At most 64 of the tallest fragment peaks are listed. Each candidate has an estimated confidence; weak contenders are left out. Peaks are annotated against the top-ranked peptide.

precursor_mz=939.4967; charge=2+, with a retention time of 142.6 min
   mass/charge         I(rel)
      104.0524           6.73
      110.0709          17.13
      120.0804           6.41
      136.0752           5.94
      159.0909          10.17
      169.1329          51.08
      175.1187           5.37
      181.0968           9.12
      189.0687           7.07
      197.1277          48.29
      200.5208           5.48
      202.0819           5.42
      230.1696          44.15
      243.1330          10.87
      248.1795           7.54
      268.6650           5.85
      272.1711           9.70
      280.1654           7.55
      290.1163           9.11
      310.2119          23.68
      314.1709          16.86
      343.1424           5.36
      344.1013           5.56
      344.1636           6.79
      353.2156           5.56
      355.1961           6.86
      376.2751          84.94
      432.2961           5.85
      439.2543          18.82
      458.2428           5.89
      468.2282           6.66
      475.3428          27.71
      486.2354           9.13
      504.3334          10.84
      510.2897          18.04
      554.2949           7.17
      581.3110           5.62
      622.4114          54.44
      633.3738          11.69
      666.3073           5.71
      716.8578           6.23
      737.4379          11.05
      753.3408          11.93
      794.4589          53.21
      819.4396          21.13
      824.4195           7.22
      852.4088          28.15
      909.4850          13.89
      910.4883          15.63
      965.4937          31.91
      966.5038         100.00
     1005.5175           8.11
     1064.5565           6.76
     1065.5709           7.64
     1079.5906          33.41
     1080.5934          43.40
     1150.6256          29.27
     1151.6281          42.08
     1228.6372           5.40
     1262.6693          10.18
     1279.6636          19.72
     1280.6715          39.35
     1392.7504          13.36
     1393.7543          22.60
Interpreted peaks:
y1 +K[TMT6plex]	376.2751
y2 +V	475.3428
y3 +F	622.4114
y4 +D	737.4379
y5 +G	794.4589
y6 +D	909.4850
y7 +G	966.5038
y8 +L	1079.5906
y9 +A	1150.6256
y10 +E	1279.6636
y11 +L	1392.7504
b2 +MG	189.0687
b3 +T	290.1163
b5 +PV	486.2354
b5-H2O	468.2282
b6-H2O	581.3110
a5	458.2428
internal-PV-CO	169.1329
internal-PV	197.1277
internal-LE	243.1330
internal-PVL	310.2119
internal-LEA	314.1709
internal-GTPV	355.1961
internal-PVLE	439.2543
internal-PVLEA	510.2897
imm(M)	104.0524
imm(F)	120.0804
cleaved tag	230.1696
y6 13C	910.4883
y8 13C	1080.5934
y11 13C	1393.7543
Top hit: MGTPVLEALGDGDFVK[TMT6plex]
Chance of being right: 0.99
Runners-up: none
Monoisotopic mass: 1876.9807 Da | Bonds covered: 13 of 15 | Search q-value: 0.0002 | From protein: Phosphoenolpyruvate carboxykinase, cytosolic [GTP] (PCK1, A0ABI7WKA3) | Taxon: Felis catus | Neutral mass: 1876.979 Da | Residues the ladder does not order: M1-G2, P4-V5

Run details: The sample was obtained from Felis catus. Sample details: material: kidney cortex. Cleavage enzyme: trypsin. The instrument used was Orbitrap Fusion Lumos.